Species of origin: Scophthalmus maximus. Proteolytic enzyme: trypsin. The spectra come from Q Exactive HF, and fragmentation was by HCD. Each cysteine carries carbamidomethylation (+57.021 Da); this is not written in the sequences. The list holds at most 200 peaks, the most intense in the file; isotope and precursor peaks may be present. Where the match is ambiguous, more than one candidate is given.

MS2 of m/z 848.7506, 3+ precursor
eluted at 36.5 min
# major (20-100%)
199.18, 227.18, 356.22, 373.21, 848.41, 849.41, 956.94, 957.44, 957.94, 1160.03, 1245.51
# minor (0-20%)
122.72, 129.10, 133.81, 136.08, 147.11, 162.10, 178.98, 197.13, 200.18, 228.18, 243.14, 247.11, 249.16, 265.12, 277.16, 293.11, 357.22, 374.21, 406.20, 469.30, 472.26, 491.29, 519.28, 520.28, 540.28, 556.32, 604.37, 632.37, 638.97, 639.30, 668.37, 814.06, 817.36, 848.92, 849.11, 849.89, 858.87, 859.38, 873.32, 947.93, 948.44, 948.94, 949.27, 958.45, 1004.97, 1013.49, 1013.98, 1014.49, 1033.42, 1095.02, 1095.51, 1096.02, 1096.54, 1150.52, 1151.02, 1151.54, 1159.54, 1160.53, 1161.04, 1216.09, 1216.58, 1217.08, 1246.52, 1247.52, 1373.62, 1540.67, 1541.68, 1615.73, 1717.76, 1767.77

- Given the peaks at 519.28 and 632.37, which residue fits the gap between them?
  Gap: 113.09 | Match: leucine or isoleucine (L/I) | Residue mass: 113.08

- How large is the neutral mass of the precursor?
  Neutral mass = 3 × (m/z − 1.00728) = 2543.230 Da.

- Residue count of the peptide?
  Residue count: 22.

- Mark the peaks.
    129.10 y1-H2O
  136.08 immonium Y
  147.11 y1
  197.13 internal PV
  199.18 a2
  200.18 a2 iso1
  227.18 b2
  228.18 b2 iso1
  243.14 internal LE
  249.16 internal YI-CO
  265.12 internal EY-CO
  277.16 internal YI
  293.11 internal EY
  356.22 b3
  357.22 b3 iso1
  373.21 y3
  374.21 internal YIP
  406.20 internal LEY
  491.29 a4
  519.28 b4
  520.28 b4 iso1
  540.28 internal PVTNQ
  604.37 a5
  632.37 b5
  668.37 internal PVTNQK
  817.36 y7
  858.87 y15++
  947.93 y17-H2O++
  948.44 y17-NH3++
  948.94 y17-NH3++ iso1
  956.94 y17++
  957.44 y17++ iso1
  957.94 y17++ iso2
  958.45 y17++ iso3
  1004.97 y18-NH3++
  1013.49 y18++
  1033.42 y9
  1095.02 y19++
  1095.51 y19++ iso1
  1150.52 y20-H2O++
  1151.02 y20-H2O++ iso1
  1159.54 y20++
  1160.03 y20++ iso1
  1160.53 y20++ iso2
  1161.04 y20++ iso3
  1216.09 y21++
  1216.58 y21++ iso1
  1217.08 y21++ iso2
  1245.51 y11
  1246.52 y11 iso1
  1247.52 y11 iso2
  1373.62 y12
  1615.73 y14

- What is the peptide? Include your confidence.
  ILEYIPVTNQKPDTDEAEDPEK [almost certain, 99%]

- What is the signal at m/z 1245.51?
  The peak at m/z 1245.51 is assigned to y11, which represents the last 11 residues (PDTDEAEDPEK), charge 1+.

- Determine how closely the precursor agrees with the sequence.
  Calculated m/z: 848.7499; error: +0.8 ppm.

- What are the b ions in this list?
  b2, b3, b4 and b5.

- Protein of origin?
  Probable ATP-dependent RNA helicase DDX23 (F2P81_011101, A0A6A4SSW3), residues 583 to 604 (shared; other genes: 2).